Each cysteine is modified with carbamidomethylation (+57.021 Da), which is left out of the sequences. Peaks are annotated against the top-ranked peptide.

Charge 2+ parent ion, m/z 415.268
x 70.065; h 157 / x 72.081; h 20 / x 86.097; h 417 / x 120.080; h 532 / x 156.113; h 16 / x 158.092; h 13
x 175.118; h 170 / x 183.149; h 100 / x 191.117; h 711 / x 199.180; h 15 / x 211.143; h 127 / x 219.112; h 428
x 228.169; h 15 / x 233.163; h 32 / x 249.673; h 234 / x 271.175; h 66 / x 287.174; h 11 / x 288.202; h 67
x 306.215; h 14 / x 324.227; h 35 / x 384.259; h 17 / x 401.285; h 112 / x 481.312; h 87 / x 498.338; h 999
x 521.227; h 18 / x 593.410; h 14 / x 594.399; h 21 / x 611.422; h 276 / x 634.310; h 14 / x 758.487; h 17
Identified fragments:
ion	m/z
y1	175.118
y2	288.202
y3	401.285
y4	498.338
y4++	249.673
y5	611.422
y5++	306.215
y6	758.487
b2	219.112
y1-NH3	158.092
y2-NH3	271.175
y3-NH3	384.259
y4-NH3	481.312
y5-NH3	594.399
a2	191.117
LP-CO internal	183.149
LP internal	211.143
LPL internal	324.227
Imm-P	70.065
Imm-L/I	86.097
Imm-F	120.080
Ranking:
1. AFLPLIR, 80%
2. AFLPLLR, 15%
The I/L forms fit the peaks equally well.
Neutral mass: 828.521 Da

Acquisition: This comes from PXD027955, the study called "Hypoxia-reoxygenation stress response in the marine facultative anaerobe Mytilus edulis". Sample source (organism): Mytilus edulis. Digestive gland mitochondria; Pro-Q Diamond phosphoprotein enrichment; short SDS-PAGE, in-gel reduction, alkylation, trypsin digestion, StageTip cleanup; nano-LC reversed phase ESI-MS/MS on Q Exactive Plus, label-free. Recorded for this sample: material: digestive gland mitochondria; extract: phosphoprotein enrichment; treatment: hypoxia-reoxygenation (10 min anoxia, 15 min reoxygenation). Digestion enzyme: trypsin.